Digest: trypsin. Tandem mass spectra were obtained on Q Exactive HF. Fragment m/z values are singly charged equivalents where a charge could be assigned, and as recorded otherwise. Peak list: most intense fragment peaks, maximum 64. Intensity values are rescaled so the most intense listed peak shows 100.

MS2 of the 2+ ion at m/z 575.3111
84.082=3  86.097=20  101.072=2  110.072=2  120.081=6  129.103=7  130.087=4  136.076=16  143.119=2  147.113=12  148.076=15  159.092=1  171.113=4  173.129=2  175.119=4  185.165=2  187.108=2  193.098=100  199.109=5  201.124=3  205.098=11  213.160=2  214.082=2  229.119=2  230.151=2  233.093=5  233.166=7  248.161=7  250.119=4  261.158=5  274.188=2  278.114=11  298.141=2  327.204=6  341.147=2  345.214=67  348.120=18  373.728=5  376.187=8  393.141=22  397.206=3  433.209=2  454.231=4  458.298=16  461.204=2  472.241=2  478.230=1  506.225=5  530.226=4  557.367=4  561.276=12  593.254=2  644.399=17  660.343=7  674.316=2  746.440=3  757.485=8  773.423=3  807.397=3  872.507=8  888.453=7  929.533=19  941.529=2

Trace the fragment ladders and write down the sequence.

At charge 2+, a precursor m/z of 575.3111 gives a neutral mass of 1148.608 Da.

Stepping through the y ions from the C-terminus, beginning from water plus a proton (19.018):
y1 147.113: +128.095 = K
y2 248.161: +101.048 = T
y3 345.214: +97.053 = P
y4 458.298: +113.084 = L/I
y5 557.367: +99.069 = V
y6 644.399: +87.032 = S
y7 757.485: +113.086 = L/I
y8 872.507: +115.022 = D
y9 929.533: +57.026 = G
From the last y ion to the intact peptide (MH+): 220.08 = Y with the terminal +57.02

b ions read from the N-terminal end; the starting point is a proton (1.007):
b2 278.114: +277.107 = a gap consistent with N + Y
b3 393.141: +115.027 = D
b4 506.225: +113.084 = L/I
b5 593.254: +87.029 = S

matched_peptide = (+57.02)-YGDLSVLPTK; calculated_mass = 1148.608 Da. The mass differences alone cannot distinguish L from I.

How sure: 90%
Matched peaks: 84.082 -> immonium K-NH3; 86.097 -> immonium L/I; 129.103 -> y1-H2O; 130.087 -> y1-NH3; 136.076 -> immonium Y; 147.113 -> y1; 171.113 -> int PT-CO; 173.129 -> int LS-CO; 185.165 -> int VL-CO; 187.108 -> int SV; 193.098 -> a1; 199.109 -> int PT; 201.124 -> int LS; 213.160 -> int VL; 229.119 -> int DL; 230.151 -> y2-H2O; 248.161 -> y2; 250.119 -> a2; 278.114 -> b2; 327.204 -> y3-H2O; 345.214 -> y3; 393.141 -> b3; 458.298 -> y4; 478.230 -> a4; 506.225 -> b4; 557.367 -> y5; 593.254 -> b5; 644.399 -> y6; 674.316 -> b6-H2O; 757.485 -> y7; 872.507 -> y8; 929.533 -> y9